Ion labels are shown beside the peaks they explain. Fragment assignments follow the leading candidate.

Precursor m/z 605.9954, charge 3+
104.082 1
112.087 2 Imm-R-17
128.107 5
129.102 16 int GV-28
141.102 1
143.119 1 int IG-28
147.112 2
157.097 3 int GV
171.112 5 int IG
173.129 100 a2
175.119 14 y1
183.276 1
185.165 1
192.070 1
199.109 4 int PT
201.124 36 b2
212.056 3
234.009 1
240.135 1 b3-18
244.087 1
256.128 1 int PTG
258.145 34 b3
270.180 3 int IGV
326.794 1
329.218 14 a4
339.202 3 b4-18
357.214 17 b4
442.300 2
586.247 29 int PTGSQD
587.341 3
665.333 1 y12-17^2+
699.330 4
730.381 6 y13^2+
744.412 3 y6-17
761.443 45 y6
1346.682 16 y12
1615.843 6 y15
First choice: SIGVIPTGSQDPYGLRR
Assignment confidence: 0.90
Other contenders: -
PTMs: none
Formula: C79H130N24O25
Monoisotopic mass: 1814.9639 Da
Error: +0.3 ppm
Matched intensity: 92%
Bond coverage: 6 of 16
Measured neutral mass: 1814.964 Da
Cleavage: one end was not made by the enzyme

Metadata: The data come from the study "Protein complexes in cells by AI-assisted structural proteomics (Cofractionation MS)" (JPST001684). Organism(s): Bacillus subtilis subsp. subtilis str. 168. Sample conditions: strain: 168. The digesting enzyme was trypsin. The data come from Q Exactive.